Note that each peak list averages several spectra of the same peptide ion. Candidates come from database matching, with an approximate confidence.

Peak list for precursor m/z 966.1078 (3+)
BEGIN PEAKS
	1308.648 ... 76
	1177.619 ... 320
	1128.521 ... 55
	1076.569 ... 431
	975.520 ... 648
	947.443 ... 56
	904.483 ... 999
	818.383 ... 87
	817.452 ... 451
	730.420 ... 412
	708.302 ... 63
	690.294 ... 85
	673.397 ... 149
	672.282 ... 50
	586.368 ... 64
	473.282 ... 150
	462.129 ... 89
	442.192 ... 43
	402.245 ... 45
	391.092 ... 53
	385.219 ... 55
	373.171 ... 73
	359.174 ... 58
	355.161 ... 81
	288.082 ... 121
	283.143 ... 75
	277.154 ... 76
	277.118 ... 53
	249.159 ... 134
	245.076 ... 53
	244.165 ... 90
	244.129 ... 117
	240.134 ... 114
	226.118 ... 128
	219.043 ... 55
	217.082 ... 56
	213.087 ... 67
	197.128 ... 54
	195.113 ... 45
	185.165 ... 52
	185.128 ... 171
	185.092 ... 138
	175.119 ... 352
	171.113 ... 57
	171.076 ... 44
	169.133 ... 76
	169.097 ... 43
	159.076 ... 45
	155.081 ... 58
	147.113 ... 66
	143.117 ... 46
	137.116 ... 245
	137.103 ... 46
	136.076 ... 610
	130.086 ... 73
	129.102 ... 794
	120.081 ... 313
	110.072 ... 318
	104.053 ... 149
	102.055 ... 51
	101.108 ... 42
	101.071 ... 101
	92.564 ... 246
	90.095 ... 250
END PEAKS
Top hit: KDESTEKFYNGDCAMTTASSGSLANIR
Match probability: 99%
Modified residues: none
Theoretical neutral mass: 2895.3015 Da
From protein: sn-glycerol-3-phosphate-binding periplasmic protein UgpB (ugpB, P0AG80)
Protein positions: 252-278
Species: Escherichia coli
Assignments:
BEGIN PEAKS
	1308.648 ... 76 [y13]
	1177.619 ... 320 [y12]
	1128.521 ... 55 [b9]
	1076.569 ... 431 [y11]
	975.520 ... 648 [y10]
	947.443 ... 56 [b8-H2O]
	904.483 ... 999 [y9]
	818.383 ... 87 [b7]
	817.452 ... 451 [y8]
	730.420 ... 412 [y7]
	708.302 ... 63 [?]
	690.294 ... 85 [b6]
	673.397 ... 149 [y6]
	672.282 ... 50 [b6-H2O]
	586.368 ... 64 [y5]
	473.282 ... 150 [y4]
	462.129 ... 89 [?]
	442.192 ... 43 [b4-H2O]
	402.245 ... 45 [y3]
	391.092 ... 53 [?]
	385.219 ... 55 [y3-NH3]
	373.171 ... 73 [b3]
	359.174 ... 58 [?]
	355.161 ... 81 [b3-H2O]
	288.082 ... 121 [?]
	283.143 ... 75 [?]
	277.154 ... 76 [?]
	277.118 ... 53 [?]
	249.159 ... 134 [?]
	245.076 ... 53 [int. DE]
	244.165 ... 90 [?]
	244.129 ... 117 [b2]
	240.134 ... 114 [?]
	226.118 ... 128 [b2-H2O]
	219.043 ... 55 [int. DC]
	217.082 ... 56 [int. ES]
	213.087 ... 67 [?]
	197.128 ... 54 [?]
	195.113 ... 45 [?]
	185.165 ... 52 [?]
	185.128 ... 171 [int. LA]
	185.092 ... 138 [?]
	175.119 ... 352 [y1]
	171.113 ... 57 [?]
	171.076 ... 44 [?]
	169.133 ... 76 [?]
	169.097 ... 43 [?]
	159.076 ... 45 [int. AS]
	155.081 ... 58 [?]
	147.113 ... 66 [?]
	143.117 ... 46 [?]
	137.116 ... 245 [?]
	137.103 ... 46 [?]
	136.076 ... 610 [Y immonium]
	130.086 ... 73 [?]
	129.102 ... 794 [?]
	120.081 ... 313 [F immonium]
	110.072 ... 318 [?]
	104.053 ... 149 [M immonium]
	102.055 ... 51 [E immonium]
	101.108 ... 42 [a1]
	101.071 ... 101 [?]
	92.564 ... 246 [?]
	90.095 ... 250 [?]
END PEAKS

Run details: Derived from Escherichia coli. Fragmentation by HCD.